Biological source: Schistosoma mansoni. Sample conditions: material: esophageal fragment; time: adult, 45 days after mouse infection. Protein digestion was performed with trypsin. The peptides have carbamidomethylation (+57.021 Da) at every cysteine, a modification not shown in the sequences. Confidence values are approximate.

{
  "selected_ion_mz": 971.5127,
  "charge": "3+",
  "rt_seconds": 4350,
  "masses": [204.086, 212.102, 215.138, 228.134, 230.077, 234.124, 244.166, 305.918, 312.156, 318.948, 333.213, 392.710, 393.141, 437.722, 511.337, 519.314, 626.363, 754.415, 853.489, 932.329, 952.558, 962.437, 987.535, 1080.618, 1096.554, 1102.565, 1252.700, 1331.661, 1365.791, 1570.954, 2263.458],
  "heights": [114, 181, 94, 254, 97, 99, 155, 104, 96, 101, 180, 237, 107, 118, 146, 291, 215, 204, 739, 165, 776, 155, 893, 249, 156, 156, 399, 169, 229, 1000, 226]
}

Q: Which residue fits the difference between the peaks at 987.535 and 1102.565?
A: The observed gap, 115.030, agrees with the residue mass of aspartate (D), 115.027.

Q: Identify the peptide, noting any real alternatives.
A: RQLIDQVVQTALSETQDPEEISVSVK, 0.99

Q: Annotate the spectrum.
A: 228.13 is internal QV; 333.21 is y(3); 511.34 is b(4); 519.31 is y(5); 626.36 is b(5); 754.42 is b(6); 853.49 is b(7); 952.56 is b(8); 987.54 is y(9); 1080.62 is b(9); 1102.57 is y(10); 1252.70 is b(11); 1331.66 is y(12); 1365.79 is b(12)

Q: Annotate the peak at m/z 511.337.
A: You are looking at b(4) at m/z 511.337, which corresponds to the first 4 residues (RQLI), charge 1+.

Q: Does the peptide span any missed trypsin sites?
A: The sequence shows 1: after R1.

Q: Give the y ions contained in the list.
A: y3, y5, y9, y10 and y12.